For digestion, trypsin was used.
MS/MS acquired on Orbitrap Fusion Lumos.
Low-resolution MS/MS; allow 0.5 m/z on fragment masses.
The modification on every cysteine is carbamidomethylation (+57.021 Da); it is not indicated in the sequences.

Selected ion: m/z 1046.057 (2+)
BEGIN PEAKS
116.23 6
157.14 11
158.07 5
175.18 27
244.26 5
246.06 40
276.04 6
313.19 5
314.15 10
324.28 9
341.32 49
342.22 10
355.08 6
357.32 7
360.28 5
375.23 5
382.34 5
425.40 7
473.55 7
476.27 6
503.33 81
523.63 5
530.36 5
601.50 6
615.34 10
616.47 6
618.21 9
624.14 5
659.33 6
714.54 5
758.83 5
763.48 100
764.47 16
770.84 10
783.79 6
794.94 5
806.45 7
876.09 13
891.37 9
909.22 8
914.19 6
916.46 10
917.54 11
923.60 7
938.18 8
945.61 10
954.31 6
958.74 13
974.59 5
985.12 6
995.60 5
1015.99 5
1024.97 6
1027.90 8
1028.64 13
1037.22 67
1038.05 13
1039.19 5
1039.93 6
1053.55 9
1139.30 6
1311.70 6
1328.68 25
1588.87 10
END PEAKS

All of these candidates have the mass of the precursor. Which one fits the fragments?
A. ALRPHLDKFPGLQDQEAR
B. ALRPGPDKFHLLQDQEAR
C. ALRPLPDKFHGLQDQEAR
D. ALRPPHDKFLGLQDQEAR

C

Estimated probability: 0.99
Fragment annotation:
m/z 763.48: b7
m/z 503.33: y4
m/z 1037.22: p-H2O 2+
m/z 341.32: b3
m/z 246.06: y2
m/z 175.18: y1
m/z 1328.68: y11
m/z 764.47: b7 13C
m/z 876.09: y15 2+
m/z 157.14: a2 or y1-H2O
m/z 770.84: y13 2+
m/z 1588.87: b14
m/z 916.46: y8
m/z 324.28: b3-NH3
m/z 618.21: y5
m/z 891.37: b8
m/z 1053.55: y9
m/z 357.32: y3-H2O
m/z 923.60: b16 2+
m/z 1311.70: y11-NH3
m/z 375.23: y3
m/z 794.94: b14 2+
m/z 313.19: a3